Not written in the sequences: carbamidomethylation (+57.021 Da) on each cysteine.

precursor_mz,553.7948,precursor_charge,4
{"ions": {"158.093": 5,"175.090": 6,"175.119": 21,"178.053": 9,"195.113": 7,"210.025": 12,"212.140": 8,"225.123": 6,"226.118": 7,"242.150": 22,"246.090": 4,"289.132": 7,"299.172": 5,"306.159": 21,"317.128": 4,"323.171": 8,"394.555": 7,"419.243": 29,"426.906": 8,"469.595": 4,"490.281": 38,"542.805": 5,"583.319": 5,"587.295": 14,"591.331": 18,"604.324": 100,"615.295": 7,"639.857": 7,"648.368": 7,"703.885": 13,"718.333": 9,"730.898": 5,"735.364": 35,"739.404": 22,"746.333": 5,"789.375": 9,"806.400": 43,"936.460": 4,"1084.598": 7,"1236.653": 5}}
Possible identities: {"IQKKEEKAEPPQAMNALMR": "99%"}
PTMs: none | Formula: C94H162N28O29S2 | Mass error: -0.1 ppm | Matched intensity: 87% | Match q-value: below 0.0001 | From protein: Interleukin enhancer-binding factor 3 (ILF3, Q12906) | Observed mass: 2211.150 Da | Residues whose order the peaks leave open: I1-Q2, K3-E9
Identified fragments: y(1) at 175.119, y(2) at 306.159, y(3) at 419.243, y(4) at 490.281, y(5) at 604.324, y(6) at 735.364, y(7) at 806.400, b(2) at 242.150, b(9) at 1084.598, b(9) 2+ at 542.805, b(10) 2+ at 591.331, b(10) 3+ at 394.555, b(11) 2+ at 639.857, b(11) 3+ at 426.906, b(12) 2+ at 703.885, b(12) 3+ at 469.595, b(13) 2+ at 739.404, y(1)-NH3 at 158.093, y(2)-NH3 at 289.132, y(5)-NH3 at 587.295, y(6)-NH3 at 718.333, y(7)-NH3 at 789.375, b(2)-NH3 at 225.123, internal PP at 195.113, internal PQ at 226.118, internal MN at 246.090, internal NAL at 299.172, internal AMN at 317.128, internal PPQ at 323.171

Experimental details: The sample under study is from Homo sapiens. Proteolytic enzyme: trypsin.